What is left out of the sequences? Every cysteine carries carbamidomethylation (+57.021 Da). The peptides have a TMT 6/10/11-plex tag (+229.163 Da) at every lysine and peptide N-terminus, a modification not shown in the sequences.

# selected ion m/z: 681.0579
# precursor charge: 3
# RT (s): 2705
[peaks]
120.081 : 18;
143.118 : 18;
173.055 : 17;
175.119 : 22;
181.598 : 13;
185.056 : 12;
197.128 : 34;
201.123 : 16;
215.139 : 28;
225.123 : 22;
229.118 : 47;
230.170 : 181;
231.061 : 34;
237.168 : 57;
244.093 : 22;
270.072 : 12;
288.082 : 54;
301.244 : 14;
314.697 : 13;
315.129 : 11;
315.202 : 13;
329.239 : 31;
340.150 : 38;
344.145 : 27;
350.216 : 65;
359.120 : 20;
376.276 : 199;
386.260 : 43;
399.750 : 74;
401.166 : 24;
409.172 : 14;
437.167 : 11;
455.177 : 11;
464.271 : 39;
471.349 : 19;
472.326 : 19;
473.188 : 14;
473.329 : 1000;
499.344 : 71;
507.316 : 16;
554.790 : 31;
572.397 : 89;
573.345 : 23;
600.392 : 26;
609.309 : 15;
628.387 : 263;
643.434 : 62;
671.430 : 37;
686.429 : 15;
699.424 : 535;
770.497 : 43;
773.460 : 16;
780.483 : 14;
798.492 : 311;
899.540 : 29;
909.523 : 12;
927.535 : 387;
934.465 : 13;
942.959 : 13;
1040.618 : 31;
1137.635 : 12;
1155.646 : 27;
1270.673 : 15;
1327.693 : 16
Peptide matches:
- VGLEAVELDDGAAVPK | 99%
Formula: C85[13C]8H155N19[15N]2O29; Theoretical neutral mass: 2040.1509 Da; Mass error: +0.5 ppm; Matched intensity: 87%; Bond coverage: 15 of 15; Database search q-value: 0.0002; Protein: Synaptic vesicle 2-related protein (Svop, Q9Z2I7); Location: 43-58; Precursor neutral mass: 2040.152 Da
Assigned peaks: int. DG (173.055), int. VP (197.128), int. VE-28 (201.123), int. VE (229.118), cleaved tag (230.170), int. DD (231.061), y2^2 (237.168), int. DGA (244.093), int. DDG (288.082), a1 (301.244), int. DGAA (315.129), b1 (329.239), int. LDD (344.145), int. DDGA (359.120), y1 (376.276), b2 (386.260), int. LDDG (401.166), a3 (471.349), int. ELDD (473.188), y2 (473.329), b3 (499.344), y3 (572.397), a4 (600.392), b4 (628.387), y4 (643.434), a5 (671.430), b5 (699.424), a6 (770.497), b6-18 (780.483), b6 (798.492), a7 (899.540), b7-18 (909.523), b7 (927.535), b8 (1040.618), b9-18 (1137.635), b9 (1155.646), b10 (1270.673), b11 (1327.693)

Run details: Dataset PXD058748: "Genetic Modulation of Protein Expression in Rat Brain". The sample comes from Rattus norvegicus. Conditions of this sample: material: whole brain. The proteins underwent trypsin digestion. Precursors were fragmented using HCD; instrument: Orbitrap Fusion.